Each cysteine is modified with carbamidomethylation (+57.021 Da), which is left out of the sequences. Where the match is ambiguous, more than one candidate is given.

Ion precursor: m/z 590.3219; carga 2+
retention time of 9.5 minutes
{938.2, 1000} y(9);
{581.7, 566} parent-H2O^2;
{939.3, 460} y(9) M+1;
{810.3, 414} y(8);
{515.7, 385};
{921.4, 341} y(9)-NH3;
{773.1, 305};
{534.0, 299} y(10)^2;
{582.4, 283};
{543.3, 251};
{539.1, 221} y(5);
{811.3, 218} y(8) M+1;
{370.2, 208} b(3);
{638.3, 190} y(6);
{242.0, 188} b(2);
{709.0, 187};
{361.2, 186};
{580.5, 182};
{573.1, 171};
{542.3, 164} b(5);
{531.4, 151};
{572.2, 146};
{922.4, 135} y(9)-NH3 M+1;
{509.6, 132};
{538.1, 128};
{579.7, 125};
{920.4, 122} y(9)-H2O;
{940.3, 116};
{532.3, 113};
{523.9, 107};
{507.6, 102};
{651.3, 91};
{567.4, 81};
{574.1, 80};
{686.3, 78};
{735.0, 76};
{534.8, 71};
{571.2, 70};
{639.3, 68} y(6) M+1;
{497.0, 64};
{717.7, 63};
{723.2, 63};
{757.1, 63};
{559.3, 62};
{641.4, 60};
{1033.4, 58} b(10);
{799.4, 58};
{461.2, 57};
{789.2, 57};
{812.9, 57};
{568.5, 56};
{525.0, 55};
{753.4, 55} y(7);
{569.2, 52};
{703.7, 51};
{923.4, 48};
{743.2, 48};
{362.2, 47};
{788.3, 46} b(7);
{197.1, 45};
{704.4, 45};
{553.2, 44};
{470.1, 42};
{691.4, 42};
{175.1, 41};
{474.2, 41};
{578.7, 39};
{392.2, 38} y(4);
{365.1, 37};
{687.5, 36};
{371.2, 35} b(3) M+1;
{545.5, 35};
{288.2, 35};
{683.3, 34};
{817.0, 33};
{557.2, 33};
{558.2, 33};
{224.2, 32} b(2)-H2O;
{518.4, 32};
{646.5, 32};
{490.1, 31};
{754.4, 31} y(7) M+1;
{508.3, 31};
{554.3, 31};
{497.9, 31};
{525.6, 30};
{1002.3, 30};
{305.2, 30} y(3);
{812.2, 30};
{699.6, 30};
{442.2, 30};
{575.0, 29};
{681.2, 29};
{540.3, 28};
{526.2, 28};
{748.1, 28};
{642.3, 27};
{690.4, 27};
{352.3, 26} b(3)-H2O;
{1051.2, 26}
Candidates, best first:
#1 LKQGDVFSSAK [99%]
PTMs: none
Molecular formula: C52H86N14O17
Monoisotopic mass: 1178.6295 Da
Error: -0.2 ppm
Share of listed intensity explained: 46%
Backbone bonds with an ion: 9 of 10

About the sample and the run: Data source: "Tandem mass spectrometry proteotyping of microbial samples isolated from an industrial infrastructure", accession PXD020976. Proteins were proteolysed with trypsin. Instrument used: LTQ Orbitrap. Fragment m/z values are accurate only to about 0.5.